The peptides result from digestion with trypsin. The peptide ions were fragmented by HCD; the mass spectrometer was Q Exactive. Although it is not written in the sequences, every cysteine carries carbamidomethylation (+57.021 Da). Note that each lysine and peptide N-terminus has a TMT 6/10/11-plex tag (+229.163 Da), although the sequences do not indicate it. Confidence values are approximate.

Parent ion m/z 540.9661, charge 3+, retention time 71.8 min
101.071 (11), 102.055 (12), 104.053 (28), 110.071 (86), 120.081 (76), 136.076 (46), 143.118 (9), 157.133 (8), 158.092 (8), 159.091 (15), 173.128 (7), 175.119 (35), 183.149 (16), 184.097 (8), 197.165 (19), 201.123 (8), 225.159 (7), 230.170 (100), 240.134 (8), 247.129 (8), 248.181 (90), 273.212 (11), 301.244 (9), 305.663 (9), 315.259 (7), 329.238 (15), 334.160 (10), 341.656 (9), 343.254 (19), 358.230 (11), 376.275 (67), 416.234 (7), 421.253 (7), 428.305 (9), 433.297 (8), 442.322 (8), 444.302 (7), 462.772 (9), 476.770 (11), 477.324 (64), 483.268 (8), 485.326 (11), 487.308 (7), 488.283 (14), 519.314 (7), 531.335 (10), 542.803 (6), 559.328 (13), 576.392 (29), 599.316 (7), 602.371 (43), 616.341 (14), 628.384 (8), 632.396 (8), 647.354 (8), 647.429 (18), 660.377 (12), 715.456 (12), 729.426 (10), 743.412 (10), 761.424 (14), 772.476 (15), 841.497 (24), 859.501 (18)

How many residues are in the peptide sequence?
Residue count: 12.

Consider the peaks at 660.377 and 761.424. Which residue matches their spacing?
The residue matching the gap of 101.047 is threonine (T), residue mass 101.048.

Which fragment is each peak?
101.071 (immonium Q) | 102.055 (immonium E) | 104.053 (immonium M) | 158.092 (y1-NH3) | 175.119 (y1) | 230.170 (intact tag) | 315.259 (a1) | 343.254 (b1) | 444.302 (b2) | 488.283 (y4) | 531.335 (a3) | 559.328 (b3) | 599.316 (y5-NH3) | 616.341 (y5) | 660.377 (b4) | 729.426 (y6) | 743.412 (b5-H2O) | 761.424 (b5)

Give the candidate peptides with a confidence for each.
ITDTTMLQAIER [0.99]

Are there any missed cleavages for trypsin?
It has none.